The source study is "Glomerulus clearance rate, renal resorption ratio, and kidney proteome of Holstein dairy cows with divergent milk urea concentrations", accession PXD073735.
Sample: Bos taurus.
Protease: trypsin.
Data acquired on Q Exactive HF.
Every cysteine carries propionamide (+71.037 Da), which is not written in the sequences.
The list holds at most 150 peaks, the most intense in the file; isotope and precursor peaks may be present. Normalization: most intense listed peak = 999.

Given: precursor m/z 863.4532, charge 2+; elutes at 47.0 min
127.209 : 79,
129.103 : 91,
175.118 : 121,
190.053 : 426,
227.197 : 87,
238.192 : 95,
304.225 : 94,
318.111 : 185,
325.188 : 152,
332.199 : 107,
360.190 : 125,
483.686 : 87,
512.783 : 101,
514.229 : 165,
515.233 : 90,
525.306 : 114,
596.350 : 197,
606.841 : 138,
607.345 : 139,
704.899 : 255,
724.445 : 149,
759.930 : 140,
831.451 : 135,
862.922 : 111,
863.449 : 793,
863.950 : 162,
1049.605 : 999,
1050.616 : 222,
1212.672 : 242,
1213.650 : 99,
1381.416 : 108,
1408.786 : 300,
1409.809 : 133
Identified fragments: 175.118 y1, 596.350 y5, 724.445 y6, 1049.605 y9, 525.306 y9²⁺, 1212.672 y10, 606.841 y10²⁺, 1408.786 y12, 704.899 y12²⁺, 190.053 b1, 318.111 b2, 514.229 b4, 759.930 y13-H2O²⁺, 831.451 precursor-CH4SO²⁺, 863.449 precursor²⁺, 325.188 internal QPV, 360.190 internal PVY, 515.233 b4 13C, 607.345 y10²⁺ 13C, 863.950 precursor²⁺ 13C, 1050.616 y9 13C
Rank 1: (+42.01)-M(+15.99)QPVYPEVKPNPLR (firm)
Mods: acetylation on the N-terminus and oxidation on M1; Calculated mass: 1724.8920 Da; Error: -0.1 ppm; Bond coverage: 7 of 13; Source protein: Multidrug resistance-associated protein 4 (LOC515333, G3MW12); Position in protein: 1-14; Precursor neutral mass: 1724.892 Da; Residues whose order the peaks leave open: P3-V4, P6-V8, P10-L13